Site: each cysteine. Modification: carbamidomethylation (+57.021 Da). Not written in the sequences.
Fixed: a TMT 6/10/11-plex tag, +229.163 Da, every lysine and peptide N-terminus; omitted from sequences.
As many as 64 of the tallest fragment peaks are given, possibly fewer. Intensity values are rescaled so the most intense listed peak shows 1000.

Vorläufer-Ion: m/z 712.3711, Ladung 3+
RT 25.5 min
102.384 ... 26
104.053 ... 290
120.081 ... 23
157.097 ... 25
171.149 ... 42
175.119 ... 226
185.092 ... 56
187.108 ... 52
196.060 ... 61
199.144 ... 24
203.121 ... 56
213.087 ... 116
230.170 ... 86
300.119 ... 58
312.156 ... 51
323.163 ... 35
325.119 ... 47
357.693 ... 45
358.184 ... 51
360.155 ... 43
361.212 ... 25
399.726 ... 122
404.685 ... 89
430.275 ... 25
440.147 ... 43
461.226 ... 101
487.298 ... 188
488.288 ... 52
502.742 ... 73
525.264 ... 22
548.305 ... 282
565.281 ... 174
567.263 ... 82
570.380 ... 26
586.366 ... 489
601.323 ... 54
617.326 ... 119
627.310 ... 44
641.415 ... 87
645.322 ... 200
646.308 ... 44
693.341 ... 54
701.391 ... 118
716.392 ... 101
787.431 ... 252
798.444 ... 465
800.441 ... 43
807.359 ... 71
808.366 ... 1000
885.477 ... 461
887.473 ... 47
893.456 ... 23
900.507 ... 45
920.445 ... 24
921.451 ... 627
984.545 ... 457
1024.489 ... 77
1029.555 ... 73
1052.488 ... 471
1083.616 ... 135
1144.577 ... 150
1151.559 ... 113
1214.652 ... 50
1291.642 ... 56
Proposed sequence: YGDQDLMVVSPDVGGVVR
Match confidence: 99%
Modifications: only the fixed ones
Formula: C90[13C]4H152N23[15N]O30S
Monoisotopic mass: 2134.0931 Da
Protein: Ribose-phosphate pyrophosphokinase (prs, A0A222ERM1)
Taxon: Qipengyuania flava
Measured neutral mass: 2134.091 Da
Order not fixed by the main ion series: Y1-D3, G15-V17
Ions assigned:
175.119 y1
430.275 y4
487.298 y5
586.366 y6
701.391 y7
798.444 y8
399.726 y8^2+
885.477 y9
984.545 y10
1083.616 y11
1214.652 y12
565.281 b3
693.341 b4
808.366 b5
921.451 b6
1052.488 b7
1151.559 b8
893.456 a6
1024.489 a7
157.097 internal VG
171.149 internal VV-CO
185.092 internal SP
187.108 internal VS
199.144 internal VV
213.087 internal PD
300.119 internal SPD
312.156 internal PDV
360.155 internal DLM
525.264 internal PDVGGV
104.053 imm. M
230.170 tag ion

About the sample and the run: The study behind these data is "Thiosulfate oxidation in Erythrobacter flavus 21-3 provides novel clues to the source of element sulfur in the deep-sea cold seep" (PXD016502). The sample derives from Qipengyuania flava. The sample: strain: 21-3; genome: CP032228; material: cells; genotype: wild type; medium: 2216E marine broth in artificial seawater. Enzyme used for proteolysis: trypsin. The mass spectrometer used was Q Exactive Plus, with HCD as the fragmentation method.